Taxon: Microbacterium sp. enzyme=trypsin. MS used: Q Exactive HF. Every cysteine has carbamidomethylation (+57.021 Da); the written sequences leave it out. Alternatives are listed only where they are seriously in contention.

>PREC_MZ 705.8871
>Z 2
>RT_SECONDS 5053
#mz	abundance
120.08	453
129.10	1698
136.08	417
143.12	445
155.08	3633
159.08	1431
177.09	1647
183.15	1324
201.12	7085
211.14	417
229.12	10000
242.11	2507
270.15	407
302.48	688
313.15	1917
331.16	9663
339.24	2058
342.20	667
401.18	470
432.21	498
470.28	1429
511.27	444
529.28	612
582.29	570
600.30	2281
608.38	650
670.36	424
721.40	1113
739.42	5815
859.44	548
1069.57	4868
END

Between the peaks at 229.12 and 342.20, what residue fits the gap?
The step is 113.08; leucine or isoleucine (L/I) has residue mass 113.08 and matches it.

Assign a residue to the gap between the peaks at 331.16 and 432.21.
The separation is 101.05, consistent with threonine (T) at residue mass 101.05.

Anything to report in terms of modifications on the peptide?
None to report.

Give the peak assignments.
177.09 y2, 331.16 y4, 432.21 y5, 600.30 y7, 1069.57 y11, 229.12 b2, 342.20 b3, 159.08 y2-H2O, 313.15 y4-H2O, 582.29 y7-H2O, 201.12 a2, 155.08 PG internal, 183.15 IP-CO internal, 211.14 IP internal, 242.11 PGS internal, 270.15 PAT internal, 339.24 PLK internal, 401.18 MPAT internal, 470.28 PLKM internal

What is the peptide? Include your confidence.
* DLIPLKMPATPGSA, 99%